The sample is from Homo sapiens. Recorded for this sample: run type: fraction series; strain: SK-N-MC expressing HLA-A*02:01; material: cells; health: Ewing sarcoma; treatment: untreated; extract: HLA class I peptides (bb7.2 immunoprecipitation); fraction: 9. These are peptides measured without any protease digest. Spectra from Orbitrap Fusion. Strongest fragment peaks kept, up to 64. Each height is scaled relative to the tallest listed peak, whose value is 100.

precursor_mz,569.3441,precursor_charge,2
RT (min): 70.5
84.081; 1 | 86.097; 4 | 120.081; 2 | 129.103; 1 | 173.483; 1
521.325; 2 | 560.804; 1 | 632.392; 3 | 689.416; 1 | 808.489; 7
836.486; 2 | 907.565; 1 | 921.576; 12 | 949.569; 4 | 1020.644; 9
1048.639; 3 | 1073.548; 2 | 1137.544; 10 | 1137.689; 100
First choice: RLFSKGFLVA
Conf.: 90%
Modified residues: none
Elemental formula: C55H88N14O12
Error: +2.7 ppm
Bonds covered: 5 of 9
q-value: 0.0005
Species: Homo sapiens
Precursor neutral mass: 1136.674 Da
Ion assignments:
84.081; 1 "imm K-NH3" | 86.097; 4 "imm L/I" | 120.081; 2 "imm F" | 129.103; 1 "?" | 173.483; 1 "?"
521.325; 2 "?" | 560.804; 1 "?" | 632.392; 3 "b5" | 689.416; 1 "b6" | 808.489; 7 "a7"
836.486; 2 "b7" | 907.565; 1 "?" | 921.576; 12 "a8" | 949.569; 4 "b8" | 1020.644; 9 "a9"
1048.639; 3 "b9" | 1073.548; 2 "?" | 1137.544; 10 "?" | 1137.689; 100 "prec"